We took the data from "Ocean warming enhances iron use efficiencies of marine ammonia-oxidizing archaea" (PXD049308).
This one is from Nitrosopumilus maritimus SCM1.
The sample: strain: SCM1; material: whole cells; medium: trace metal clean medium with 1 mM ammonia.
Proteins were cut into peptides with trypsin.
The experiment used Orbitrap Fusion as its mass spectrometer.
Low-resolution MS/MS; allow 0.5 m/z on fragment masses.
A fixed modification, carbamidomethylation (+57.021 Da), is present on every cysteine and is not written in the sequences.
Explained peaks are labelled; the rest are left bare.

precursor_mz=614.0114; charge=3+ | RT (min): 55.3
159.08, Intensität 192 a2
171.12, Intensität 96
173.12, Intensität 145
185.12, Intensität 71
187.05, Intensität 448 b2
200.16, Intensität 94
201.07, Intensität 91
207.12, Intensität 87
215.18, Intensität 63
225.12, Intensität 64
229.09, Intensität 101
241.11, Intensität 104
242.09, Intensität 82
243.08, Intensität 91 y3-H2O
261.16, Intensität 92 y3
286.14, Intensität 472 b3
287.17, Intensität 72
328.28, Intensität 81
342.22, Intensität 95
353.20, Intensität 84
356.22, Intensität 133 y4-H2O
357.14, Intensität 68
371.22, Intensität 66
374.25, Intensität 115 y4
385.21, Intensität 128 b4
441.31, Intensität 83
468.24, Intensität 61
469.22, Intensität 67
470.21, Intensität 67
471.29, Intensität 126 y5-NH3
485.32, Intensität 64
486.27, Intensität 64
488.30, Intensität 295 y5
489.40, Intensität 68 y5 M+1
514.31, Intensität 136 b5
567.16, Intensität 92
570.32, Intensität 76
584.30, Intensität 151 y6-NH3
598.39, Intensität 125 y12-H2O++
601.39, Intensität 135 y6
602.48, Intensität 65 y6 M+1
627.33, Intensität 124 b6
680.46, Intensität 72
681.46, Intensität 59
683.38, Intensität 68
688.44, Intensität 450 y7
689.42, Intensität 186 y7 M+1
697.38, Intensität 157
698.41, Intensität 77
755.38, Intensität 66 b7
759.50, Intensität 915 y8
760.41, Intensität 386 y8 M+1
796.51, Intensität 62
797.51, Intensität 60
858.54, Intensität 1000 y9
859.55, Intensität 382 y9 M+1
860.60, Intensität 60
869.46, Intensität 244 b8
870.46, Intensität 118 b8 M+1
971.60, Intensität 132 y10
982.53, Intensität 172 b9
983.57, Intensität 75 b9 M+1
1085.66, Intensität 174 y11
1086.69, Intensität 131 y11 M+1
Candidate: DAVVEIQNIVASINLGGK (0.99)
PTMs: none
Formula: C80H138N22O27
Calculated mass: 1839.0102 Da
Explained intensity: 73%
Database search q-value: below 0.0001
Observed mass: 1839.012 Da
Order not fixed by the main ion series: D1-A2, G16-K18